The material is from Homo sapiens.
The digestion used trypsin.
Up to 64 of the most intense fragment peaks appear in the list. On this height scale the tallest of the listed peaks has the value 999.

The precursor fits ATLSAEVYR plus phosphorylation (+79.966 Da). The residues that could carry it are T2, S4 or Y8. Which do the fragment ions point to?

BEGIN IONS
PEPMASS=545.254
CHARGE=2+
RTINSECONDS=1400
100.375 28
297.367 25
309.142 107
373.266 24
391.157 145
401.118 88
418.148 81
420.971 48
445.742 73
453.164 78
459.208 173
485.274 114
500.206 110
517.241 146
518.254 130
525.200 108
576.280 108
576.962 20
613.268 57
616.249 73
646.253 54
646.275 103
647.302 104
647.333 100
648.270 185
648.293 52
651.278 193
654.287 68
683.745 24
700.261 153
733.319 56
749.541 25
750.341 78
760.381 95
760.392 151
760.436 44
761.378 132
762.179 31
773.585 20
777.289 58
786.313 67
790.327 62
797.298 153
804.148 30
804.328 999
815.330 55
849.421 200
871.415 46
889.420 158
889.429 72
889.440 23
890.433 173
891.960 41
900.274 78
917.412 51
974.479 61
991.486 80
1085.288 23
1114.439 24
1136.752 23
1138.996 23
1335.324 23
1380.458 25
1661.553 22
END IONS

With the modification at Y8, the peptide reads ATLSAEVY[Phospho]R. Agreement with y2 at 418.148 and y4 at 646.253 is found for Y8 but not for S4. Putting the modification on Y8 matches y2 at 418.148, y7++ at 459.208 and y6 at 804.328; putting it on T2 does not.

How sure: fairly high
Peaks accounted for: 418.148 is y2; 646.253 is y4; 804.328 is y6; 917.412 is y7; 459.208 is y7++; 401.118 is y2-NH3; 786.313 is y6-H2O